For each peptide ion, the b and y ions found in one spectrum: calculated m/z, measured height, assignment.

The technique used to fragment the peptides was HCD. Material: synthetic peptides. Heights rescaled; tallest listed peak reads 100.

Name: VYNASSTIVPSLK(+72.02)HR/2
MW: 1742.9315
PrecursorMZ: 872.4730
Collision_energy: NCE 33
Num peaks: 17
175.119 11 y1
263.139 14 b2
312.178 4 y2
377.182 20 b3
448.219 8 b4
512.294 2 y3
535.251 4 b5
712.410 4 y5
723.331 2 b7
809.463 100 y6
908.531 50 y7
1021.615 24 y8
1122.663 22 y9
1209.695 33 y10
1296.727 38 y11
1367.764 11 y12
1481.807 7 y13

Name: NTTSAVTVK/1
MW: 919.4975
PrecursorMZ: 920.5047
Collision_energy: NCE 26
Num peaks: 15
147.113 9 y1
216.098 14 b2
246.181 5 y2
317.146 5 b3
347.229 100 y3
404.178 10 b4
446.297 53 y4
475.215 52 b5
517.334 32 y5
574.283 60 b6
604.366 32 y6
675.331 53 b7
705.414 29 y7
774.399 29 b8
806.462 7 y8

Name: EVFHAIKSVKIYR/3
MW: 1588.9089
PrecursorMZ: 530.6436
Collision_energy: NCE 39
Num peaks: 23
175.119 69 y1
229.118 31 b2
290.184 18 y4^2
338.182 39 y2
339.719 5 y5^2
383.235 12 y6^2
447.282 30 y7^2
451.266 100 y3
503.824 10 y8^2
513.246 10 b4
539.343 37 y9^2
579.361 99 y4
584.283 20 b5
607.872 40 y10^2
678.430 32 y5
681.406 16 y11^2
697.367 7 b6
765.462 75 y6
825.462 3 b7
893.557 41 y7
912.494 1 b8
1006.641 29 y8
1077.678 33 y9

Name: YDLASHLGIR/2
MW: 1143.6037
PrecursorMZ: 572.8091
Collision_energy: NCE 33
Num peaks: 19
175.119 38 y1
279.098 65 b2
288.203 5 y2
298.187 10 y5^2
341.703 22 y6^2
345.224 33 y3
377.222 20 y7^2
392.182 23 b3
433.764 36 y8^2
458.309 32 y4
463.219 6 b4
491.277 20 y9^2
595.367 36 y5
682.399 100 y6
687.310 3 b6
753.437 98 y7
800.394 3 b7
866.521 45 y8
981.548 32 y9